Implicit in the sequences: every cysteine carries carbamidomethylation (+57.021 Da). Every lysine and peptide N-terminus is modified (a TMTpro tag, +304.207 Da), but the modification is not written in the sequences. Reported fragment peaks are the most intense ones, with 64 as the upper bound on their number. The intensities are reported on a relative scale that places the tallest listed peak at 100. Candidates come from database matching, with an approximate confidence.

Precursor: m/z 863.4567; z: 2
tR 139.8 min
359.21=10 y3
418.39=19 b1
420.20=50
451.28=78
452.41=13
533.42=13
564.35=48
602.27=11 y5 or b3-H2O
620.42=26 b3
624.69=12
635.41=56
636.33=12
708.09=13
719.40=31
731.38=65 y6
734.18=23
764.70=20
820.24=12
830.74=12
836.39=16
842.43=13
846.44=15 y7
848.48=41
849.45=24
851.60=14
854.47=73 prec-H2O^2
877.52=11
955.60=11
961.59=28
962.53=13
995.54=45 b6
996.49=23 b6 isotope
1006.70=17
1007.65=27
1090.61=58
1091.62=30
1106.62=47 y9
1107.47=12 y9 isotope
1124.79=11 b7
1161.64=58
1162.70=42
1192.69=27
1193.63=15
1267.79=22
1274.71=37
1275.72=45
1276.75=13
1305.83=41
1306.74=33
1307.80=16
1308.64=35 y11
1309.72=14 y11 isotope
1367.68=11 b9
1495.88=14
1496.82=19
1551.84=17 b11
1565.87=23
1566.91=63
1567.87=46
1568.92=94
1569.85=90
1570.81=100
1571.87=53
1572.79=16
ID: ISDFLDENEALR
Confidence: 90%
Modified residues: only the fixed ones
Monoisotopic mass: 1724.8906 Da
Error: +4.8 ppm
Explained intensity: 22%
Backbone bonds with an ion: 7 of 11
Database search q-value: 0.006
Protein match: Centrosomal protein of 290 kDa (CEP290, O15078)
Organism: Homo sapiens
Order not fixed by the main ion series: S2-D3, F4-L5, N8-E9, A10-L11

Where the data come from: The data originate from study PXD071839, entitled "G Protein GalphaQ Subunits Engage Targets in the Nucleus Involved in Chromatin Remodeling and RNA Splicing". Sample organism: Homo sapiens. Conditions of this sample: strain: HEK293A; material: cells; extract: streptavidin pulldown of biotinylated proteins; multiplexed conditions: Galphaq(Q209L)-TurboID, Galphaq(wild type)-TurboID, TurboID-CaaX control. Digestion enzyme: trypsin. Instrument and fragmentation method: Orbitrap Fusion, CID. The fragment scans are low resolution (about ±0.5 m/z).